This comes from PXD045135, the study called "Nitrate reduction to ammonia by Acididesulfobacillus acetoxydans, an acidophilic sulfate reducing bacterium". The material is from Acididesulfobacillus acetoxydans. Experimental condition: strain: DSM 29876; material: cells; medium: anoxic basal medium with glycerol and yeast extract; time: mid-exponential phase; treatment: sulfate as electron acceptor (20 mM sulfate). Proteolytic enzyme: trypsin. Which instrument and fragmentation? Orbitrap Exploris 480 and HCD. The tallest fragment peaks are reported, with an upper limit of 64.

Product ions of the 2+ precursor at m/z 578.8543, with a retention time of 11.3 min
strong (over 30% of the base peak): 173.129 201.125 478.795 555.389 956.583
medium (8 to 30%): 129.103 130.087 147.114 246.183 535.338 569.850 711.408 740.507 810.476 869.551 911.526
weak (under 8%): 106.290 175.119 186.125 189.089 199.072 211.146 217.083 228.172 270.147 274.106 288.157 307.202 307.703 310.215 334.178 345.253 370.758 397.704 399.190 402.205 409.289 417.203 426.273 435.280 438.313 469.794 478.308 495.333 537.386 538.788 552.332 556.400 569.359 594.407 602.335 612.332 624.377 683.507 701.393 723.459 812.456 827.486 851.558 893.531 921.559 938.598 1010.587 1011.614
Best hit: SLSEGKPLVVK, 0.99
Mods: none; Molecular formula: C52H93N13O16; Monoisotopic mass: 1155.6863 Da; Matched intensity: 82%; Bond coverage: 8 of 10; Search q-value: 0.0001; Species: Acididesulfobacillus acetoxydans; Neutral mass: 1155.694 Da; Order not shown by the fragments: G5-K6, P7-L8
What each peak is: 129.103 [y1-H2O+], 130.087 [y1-NH3+], 147.114 [y1+], 173.129 [a2+], 186.125 [int. GK], 189.089 [int. SE-CO], 199.072 [int. SE-H2O], 201.125 [b2+], 211.146 [int. PL], 217.083 [int. SE], 228.172 [y2-H2O+], 246.183 [y2+], 270.147 [b3-H2O+], 274.106 [int. SEG], 288.157 [b3+], 310.215 [int. PLV], 345.253 [y3+], 370.758 [y7++], 399.190 [b4-H2O+], 417.203 [b4+], 426.273 [y8-H2O++], 435.280 [y8++], 438.313 [int. KPLV], 469.794 [y9-H2O++], 478.795 [y9++], 535.338 [y10++], 555.389 [y5+], 569.850 [precursor-H2O++], 740.507 [y7+], 812.456 [b8+], 869.551 [y8+], 911.526 [b9+], 956.583 [y9+], 1010.587 [b10+]